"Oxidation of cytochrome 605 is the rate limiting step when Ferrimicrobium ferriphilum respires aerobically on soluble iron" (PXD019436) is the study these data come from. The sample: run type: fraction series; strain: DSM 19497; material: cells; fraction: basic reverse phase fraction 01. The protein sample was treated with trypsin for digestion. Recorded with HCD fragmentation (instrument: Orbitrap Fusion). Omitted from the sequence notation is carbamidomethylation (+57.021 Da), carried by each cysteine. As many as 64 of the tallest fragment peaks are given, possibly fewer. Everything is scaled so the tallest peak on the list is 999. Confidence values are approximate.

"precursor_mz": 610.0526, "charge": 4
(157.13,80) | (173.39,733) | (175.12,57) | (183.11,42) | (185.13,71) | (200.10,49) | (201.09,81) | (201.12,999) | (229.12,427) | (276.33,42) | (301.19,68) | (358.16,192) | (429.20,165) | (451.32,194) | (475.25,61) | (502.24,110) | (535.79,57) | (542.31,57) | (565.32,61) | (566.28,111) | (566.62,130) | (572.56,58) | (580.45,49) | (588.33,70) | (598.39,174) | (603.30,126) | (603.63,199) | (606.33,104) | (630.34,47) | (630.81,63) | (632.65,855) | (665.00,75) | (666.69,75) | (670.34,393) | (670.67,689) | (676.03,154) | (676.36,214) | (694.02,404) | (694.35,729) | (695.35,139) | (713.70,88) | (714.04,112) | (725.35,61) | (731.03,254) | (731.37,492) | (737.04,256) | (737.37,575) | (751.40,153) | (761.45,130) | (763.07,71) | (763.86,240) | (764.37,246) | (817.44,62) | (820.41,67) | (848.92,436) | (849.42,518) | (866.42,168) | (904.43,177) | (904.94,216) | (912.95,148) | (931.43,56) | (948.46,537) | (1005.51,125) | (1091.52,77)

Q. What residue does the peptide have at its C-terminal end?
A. The residue is arginine (R).

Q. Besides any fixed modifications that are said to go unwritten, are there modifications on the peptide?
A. The answer is no.

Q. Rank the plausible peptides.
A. DLEAIAQGLHEAVSHDYLHYR
Confidence in the match: 99%

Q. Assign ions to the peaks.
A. 201.12 [a2], 632.65 [y16+++], 694.35 [y18+++ M+1], 670.67 [y17+++ M+1], 737.37 [y19+++ M+1], 948.46 [y16++], 849.42 [y14++ M+1], 848.92 [y14++], 229.12 [b2], 694.02 [y18+++], 670.34 [y17+++], 737.04 [y19+++], 764.37 [y12++ M+1], 763.86 [y12++], 904.94 [y15-NH3++ M+1], 358.16 [b3], 904.43 [y15-NH3++], 866.42 [y6], 429.20 [b4], 751.40 [y5], 912.95 [y15++], 566.62 [y14+++ M+1], 566.28 [y14+++], 502.24 [y7++], 201.09 [int(EA)], 157.13 [int(AI-CO)], 185.13 [int(AI)], 588.33 [y4], 820.41 [y13++], 630.81 [y10++], 475.25 [y3], 175.12 [y1], 200.10 [int(AQ)]

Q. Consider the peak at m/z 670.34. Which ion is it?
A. m/z 670.34 corresponds to y17+++, i.e. the last 17 residues (IAQGLHEAVSHDYLHYR), charge 3+.